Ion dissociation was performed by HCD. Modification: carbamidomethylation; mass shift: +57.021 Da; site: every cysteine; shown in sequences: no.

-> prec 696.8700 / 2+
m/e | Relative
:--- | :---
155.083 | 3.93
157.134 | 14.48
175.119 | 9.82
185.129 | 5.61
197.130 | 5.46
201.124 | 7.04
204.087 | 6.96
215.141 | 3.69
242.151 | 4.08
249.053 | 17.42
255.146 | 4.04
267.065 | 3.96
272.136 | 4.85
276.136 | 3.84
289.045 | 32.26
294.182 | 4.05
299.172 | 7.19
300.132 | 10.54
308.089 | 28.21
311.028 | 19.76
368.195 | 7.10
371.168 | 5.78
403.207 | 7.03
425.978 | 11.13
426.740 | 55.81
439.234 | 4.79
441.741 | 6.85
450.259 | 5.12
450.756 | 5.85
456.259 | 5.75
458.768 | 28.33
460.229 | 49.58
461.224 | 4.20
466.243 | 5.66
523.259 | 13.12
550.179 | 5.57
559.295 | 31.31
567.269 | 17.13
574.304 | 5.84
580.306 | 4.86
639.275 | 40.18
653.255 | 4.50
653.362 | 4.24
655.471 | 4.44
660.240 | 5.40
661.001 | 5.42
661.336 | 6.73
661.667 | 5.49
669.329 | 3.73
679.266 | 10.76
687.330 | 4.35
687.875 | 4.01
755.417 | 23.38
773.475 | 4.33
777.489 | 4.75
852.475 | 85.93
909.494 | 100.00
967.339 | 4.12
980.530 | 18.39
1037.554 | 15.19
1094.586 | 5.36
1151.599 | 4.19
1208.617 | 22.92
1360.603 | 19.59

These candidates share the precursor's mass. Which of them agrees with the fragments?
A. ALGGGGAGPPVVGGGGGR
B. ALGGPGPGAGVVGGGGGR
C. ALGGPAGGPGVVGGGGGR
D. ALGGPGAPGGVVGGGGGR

Answer: A

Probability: 0.99
Peak labels:
- 155.083: internal GP
- 157.134: a2
- 175.119: y1
- 185.129: b2
- 197.130: internal PV
- 242.151: b3
- 272.136: y3-17
- 294.182: internal PPV
- 299.172: b4
- 403.207: y5
- 426.740: y10^2+
- 460.229: y6
- 466.243: b7-18
- 523.259: b8-18
- 559.295: y7
- 687.875: precursor-18^2+
- 755.417: y9
- 852.475: y10
- 909.494: y11
- 980.530: y12
- 1037.554: y13
- 1094.586: y14
- 1151.599: y15
- 1208.617: y16